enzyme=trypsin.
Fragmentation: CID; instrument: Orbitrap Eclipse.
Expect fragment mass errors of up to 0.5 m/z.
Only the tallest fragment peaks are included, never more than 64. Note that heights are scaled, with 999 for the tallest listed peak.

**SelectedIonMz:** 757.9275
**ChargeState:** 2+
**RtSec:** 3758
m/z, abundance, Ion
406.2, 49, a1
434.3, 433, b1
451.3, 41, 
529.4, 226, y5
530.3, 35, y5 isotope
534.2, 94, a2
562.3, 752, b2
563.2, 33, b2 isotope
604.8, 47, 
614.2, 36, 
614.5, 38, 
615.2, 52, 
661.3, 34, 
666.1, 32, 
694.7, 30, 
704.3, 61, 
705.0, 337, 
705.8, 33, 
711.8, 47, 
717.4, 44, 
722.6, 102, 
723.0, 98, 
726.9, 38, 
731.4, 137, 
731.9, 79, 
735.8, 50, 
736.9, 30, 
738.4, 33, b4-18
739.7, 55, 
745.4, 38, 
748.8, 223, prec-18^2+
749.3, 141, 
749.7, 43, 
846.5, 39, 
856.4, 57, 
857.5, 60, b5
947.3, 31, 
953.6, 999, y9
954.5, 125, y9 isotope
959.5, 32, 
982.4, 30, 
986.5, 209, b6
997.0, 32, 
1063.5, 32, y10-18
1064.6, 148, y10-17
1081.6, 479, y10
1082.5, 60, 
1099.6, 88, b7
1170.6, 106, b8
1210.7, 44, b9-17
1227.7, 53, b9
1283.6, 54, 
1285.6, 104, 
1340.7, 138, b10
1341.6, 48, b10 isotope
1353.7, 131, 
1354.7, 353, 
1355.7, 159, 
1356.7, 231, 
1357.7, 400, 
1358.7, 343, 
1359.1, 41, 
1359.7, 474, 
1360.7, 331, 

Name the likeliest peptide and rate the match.
(+304.21)-EQPPTELAGLR (prob. 0.99)

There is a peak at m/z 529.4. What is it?
For m/z 529.4, the assignment is y5: the last 5 residues (LAGLR), charge 1+.

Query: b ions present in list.
b1, b2, b5, b6, b7, b8, b9 and b10.

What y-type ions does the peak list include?
y5, y9 and y10.

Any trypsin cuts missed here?
Missed sites: 0.